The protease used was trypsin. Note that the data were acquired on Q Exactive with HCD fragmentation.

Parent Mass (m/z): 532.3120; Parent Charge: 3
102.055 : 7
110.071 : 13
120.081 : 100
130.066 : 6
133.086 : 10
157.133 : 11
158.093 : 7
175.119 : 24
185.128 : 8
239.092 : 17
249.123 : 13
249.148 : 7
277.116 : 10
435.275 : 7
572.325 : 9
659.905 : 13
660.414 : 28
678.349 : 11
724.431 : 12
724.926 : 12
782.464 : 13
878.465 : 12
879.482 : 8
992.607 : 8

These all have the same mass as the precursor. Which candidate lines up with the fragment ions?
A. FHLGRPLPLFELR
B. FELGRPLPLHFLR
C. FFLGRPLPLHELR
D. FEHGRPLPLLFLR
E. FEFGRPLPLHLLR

B, FELGRPLPLHFLR. Compare the matched b and y ions: 2 for A, 8 for B, 2 for C, 5 for D and 4 for E.

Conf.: 99%
Assigned peaks: 102.06 [imm E], 110.07 [imm H], 120.08 [imm F], 158.09 [y1-NH3], 175.12 [y1], 249.12 [a2], 277.12 [b2], 435.28 [y3], 572.33 [y4], 659.91 [y11^2], 724.43 [y12^2], 782.46 [y6], 992.61 [y8]